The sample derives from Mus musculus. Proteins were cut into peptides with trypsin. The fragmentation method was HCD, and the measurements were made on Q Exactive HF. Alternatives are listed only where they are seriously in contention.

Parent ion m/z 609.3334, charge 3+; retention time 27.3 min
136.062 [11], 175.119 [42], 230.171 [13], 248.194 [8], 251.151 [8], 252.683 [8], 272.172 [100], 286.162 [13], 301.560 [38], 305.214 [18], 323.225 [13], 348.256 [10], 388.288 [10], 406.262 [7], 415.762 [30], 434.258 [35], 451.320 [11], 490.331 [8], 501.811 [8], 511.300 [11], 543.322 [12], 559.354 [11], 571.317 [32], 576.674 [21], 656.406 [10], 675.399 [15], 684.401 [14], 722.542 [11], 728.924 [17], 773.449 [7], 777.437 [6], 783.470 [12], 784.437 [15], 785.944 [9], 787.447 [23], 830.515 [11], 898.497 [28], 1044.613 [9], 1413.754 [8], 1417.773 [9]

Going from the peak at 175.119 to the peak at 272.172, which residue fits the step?
Peak-to-peak difference 97.053; matches proline (P), residue mass 97.053.

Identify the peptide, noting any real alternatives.
[+304.2071]-EHLVDGK[+304.2071]S[+79.9663]PR
Confidence: firm, 99%

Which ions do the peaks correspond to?
175.119 → y1
251.151 → int(HL)
272.172 → y2
286.162 → b2++
305.214 → intact tag
406.262 → a1
415.762 → y5-H3PO4++
434.258 → b1
490.331 → int(GK[+304.2071])
543.322 → a2
571.317 → b2
576.674 → p-H3PO4+++
656.406 → a3
684.401 → b3
728.924 → b8-H3PO4++
783.470 → b4
830.515 → y5-H3PO4
898.497 → b5
1044.613 → y7-H3PO4